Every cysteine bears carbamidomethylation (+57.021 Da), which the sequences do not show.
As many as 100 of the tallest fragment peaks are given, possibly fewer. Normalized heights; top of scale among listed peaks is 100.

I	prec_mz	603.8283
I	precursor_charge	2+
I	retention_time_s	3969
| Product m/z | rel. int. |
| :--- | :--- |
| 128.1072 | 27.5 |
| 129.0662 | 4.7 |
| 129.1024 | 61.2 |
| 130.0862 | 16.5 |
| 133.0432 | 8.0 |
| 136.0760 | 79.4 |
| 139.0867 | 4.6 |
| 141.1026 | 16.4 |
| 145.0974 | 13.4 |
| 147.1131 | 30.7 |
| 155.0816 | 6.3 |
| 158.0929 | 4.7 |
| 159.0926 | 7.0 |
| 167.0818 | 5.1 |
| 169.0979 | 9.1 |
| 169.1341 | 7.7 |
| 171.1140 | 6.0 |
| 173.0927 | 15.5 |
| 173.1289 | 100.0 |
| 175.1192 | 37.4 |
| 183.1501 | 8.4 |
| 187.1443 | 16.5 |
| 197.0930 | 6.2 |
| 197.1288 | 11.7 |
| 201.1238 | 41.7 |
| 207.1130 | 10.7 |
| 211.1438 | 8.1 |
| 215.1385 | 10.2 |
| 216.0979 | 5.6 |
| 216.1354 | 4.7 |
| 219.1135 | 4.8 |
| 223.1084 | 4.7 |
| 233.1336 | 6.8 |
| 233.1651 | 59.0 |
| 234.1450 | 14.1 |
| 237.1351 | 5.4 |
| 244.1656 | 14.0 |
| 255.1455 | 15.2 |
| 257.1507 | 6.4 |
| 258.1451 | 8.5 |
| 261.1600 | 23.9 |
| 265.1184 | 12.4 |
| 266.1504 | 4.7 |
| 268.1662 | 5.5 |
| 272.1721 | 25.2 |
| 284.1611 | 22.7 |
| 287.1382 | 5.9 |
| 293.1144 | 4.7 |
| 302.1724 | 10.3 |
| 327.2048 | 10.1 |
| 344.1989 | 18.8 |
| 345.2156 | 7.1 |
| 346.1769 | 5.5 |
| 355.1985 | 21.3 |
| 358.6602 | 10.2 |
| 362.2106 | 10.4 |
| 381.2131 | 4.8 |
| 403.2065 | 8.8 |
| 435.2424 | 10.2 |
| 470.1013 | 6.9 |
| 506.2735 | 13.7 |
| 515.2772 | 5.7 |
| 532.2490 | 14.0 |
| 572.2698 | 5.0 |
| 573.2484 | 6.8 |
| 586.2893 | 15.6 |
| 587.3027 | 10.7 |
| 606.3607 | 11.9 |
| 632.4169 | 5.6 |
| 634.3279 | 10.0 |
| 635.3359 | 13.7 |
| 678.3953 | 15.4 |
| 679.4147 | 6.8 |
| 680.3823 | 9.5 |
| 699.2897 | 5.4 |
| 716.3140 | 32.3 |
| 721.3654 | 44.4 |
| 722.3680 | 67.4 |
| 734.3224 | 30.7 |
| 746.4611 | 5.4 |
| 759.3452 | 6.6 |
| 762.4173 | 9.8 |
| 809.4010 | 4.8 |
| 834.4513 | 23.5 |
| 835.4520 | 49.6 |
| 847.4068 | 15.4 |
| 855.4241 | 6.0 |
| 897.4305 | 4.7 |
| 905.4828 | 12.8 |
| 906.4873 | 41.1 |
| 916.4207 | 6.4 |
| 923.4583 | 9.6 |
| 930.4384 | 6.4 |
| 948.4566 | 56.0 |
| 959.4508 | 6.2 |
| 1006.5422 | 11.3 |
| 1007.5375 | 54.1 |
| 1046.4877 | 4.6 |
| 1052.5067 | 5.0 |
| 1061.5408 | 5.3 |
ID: SLTALSQAYPR
Est. probability: 99%
Chemical formula: C53H87N15O17; Error: +1.3 ppm; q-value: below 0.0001; Precursor neutral mass: 1205.642 Da; Order not shown by the fragments: S1-L2, A8-Y9
Peak identities:
| m/z | ion |
|---|---|
| 136.08 | Y immonium |
| 158.09 | y1-NH3 |
| 173.13 | a2 |
| 175.12 | y1 |
| 201.12 | b2 |
| 255.15 | y2-NH3 |
| 272.17 | y2 |
| 284.16 | b3-H2O |
| 287.14 | internal SQA |
| 302.17 | b3 |
| 355.20 | b4-H2O |
| 506.27 | y4 |
| 634.33 | y5 |
| 721.37 | y6 |
| 834.45 | y7 |
| 905.48 | y8 |
| 1006.54 | y9 |

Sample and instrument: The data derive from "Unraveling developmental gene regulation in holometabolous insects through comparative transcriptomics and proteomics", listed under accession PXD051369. The biological material was derived from Bombyx mori. Sample conditions: material: whole animal; time: pupa, day 3 post-pupation; stage: pupa. Proteolysis: trypsin. Which instrument and fragmentation? Orbitrap Exploris 480 and HCD.